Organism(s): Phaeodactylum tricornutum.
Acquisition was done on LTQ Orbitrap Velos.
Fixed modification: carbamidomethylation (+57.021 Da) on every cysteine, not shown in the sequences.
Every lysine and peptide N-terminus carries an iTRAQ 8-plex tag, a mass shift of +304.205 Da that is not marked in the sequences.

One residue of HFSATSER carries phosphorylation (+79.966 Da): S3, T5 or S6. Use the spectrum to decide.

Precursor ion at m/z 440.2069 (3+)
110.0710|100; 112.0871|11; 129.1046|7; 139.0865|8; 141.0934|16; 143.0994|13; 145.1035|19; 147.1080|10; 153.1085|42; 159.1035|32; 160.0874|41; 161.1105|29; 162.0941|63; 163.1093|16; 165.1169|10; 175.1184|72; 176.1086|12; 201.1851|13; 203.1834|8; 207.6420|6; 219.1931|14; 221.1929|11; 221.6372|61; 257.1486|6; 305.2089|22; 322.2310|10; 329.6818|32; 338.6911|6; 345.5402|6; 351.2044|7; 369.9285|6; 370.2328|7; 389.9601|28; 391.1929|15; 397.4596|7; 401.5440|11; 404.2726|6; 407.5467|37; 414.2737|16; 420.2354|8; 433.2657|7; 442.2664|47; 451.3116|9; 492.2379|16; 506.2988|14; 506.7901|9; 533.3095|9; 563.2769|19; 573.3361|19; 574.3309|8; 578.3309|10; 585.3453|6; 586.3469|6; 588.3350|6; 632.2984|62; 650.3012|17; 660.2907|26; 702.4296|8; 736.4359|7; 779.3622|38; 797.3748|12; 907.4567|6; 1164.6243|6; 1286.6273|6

Putting the modification on S3 matches y4+ at 492.2379 and y5+ at 563.2769; putting it on T5 does not. Supporting ion data: y3+ at 391.1929, y4+ at 492.2379 and y5+ at 563.2769. Fit: S3, not S6. Answer: S3 (HFS(ph)ATSER).

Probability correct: 99%
Interpreted peaks: 110.0710: immonium H, 175.1184: y1+, 632.2984: y6-H3PO4+, 221.6372: b1++, 442.2664: b1+, 779.3622: y7-H3PO4+, 407.5467: precursor-H3PO4+++, 329.6818: b3-H3PO4++, 305.2089: intact tag, 563.2769: y5+, 414.2737: a1+, 492.2379: y4+, 391.1929: y3+, 112.0871: immonium R-NH3